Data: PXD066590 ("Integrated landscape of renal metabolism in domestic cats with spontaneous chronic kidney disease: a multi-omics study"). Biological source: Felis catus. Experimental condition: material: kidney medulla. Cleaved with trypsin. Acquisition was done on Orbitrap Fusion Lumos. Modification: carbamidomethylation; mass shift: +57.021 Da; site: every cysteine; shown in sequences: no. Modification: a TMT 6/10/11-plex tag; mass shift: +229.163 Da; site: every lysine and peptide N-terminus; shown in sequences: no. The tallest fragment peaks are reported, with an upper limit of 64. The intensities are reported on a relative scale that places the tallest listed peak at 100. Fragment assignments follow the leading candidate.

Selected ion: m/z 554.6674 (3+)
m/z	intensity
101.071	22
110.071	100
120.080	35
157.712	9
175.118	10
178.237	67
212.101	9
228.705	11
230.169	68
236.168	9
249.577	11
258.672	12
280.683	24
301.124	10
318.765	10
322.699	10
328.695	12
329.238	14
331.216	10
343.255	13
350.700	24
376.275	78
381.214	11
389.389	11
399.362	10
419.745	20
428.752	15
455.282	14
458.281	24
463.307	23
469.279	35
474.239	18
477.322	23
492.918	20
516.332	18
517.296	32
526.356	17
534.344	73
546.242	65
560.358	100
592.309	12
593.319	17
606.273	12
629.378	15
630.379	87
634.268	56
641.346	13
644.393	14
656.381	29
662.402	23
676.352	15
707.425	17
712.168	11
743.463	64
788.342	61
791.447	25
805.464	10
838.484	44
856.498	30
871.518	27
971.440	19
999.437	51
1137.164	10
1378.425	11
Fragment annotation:
560.36,y3
376.28,y1
230.17,whole tag
838.48,b6-H2O
120.08,imm. F
856.50,b6
656.38,b4
458.28,b2
280.68,y3²⁺
463.31,y2
707.43,y4
329.24,b1
Sequences that fit:
1. VEPTVTVFPSK, probability 99%
Mods: only the fixed ones
Elemental formula: C72[13C]8H130N14[15N]2O21
Mass error: -0.1 ppm
Bonds covered: 8 of 10
Neutral mass: 1660.980 Da
Stretches of unproven order: P3-T4, V5-T6